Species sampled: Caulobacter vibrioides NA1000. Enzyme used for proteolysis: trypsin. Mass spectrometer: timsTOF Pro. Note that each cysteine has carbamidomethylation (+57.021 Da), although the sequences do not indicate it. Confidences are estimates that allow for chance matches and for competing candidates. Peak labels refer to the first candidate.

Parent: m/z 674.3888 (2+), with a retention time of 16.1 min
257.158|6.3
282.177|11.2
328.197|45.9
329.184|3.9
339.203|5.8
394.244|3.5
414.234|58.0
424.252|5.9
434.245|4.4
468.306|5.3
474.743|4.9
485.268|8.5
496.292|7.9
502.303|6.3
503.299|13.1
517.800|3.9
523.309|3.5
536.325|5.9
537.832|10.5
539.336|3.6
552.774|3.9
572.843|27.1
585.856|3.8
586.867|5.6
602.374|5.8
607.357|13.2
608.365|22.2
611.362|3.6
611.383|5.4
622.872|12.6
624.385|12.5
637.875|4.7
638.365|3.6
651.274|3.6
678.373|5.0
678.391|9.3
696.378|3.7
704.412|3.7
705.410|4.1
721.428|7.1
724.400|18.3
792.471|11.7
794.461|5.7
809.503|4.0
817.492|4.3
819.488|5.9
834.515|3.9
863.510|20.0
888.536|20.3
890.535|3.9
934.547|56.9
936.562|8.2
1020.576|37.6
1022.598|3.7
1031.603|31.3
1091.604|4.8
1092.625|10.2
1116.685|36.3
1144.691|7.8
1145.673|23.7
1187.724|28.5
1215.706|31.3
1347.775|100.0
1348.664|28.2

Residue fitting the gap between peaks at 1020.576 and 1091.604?
The step is 71.028; alanine (A) has residue mass 71.037 and matches it.

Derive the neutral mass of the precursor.
Computed: 1346.763 Da. Method: (m/z − 1.00728) × 2.

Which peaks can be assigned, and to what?
414.234: y5; 485.268: y6; 724.400: y9; 1020.576: y12; 1091.604: y13; 257.158: b3; 328.197: b4; 496.292: b6; 624.385: b7; 721.428: b8; 792.471: b9; 863.510: b10; 934.547: b11; 1031.603: b12; 1144.691: b13; 572.843: b13(2+); 1215.706: b14; 608.365: b14(2+); 607.357: b7-NH3; 704.412: b8-NH3; 1116.685: a13; 1187.724: a14; 1347.775: precursor; 339.203: PLAG internal; 394.244: PAKP internal

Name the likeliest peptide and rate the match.
AGKAPAKPAAAPLAGG
Conf.: firm
Other contenders: none

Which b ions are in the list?
b3, b4, b6, b7, b8, b9, b10, b11, b12, b13 and b14.

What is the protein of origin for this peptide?
Endolytic murein transglycosylase (mltG, A0A0H3C7B6), residues 351 to 366.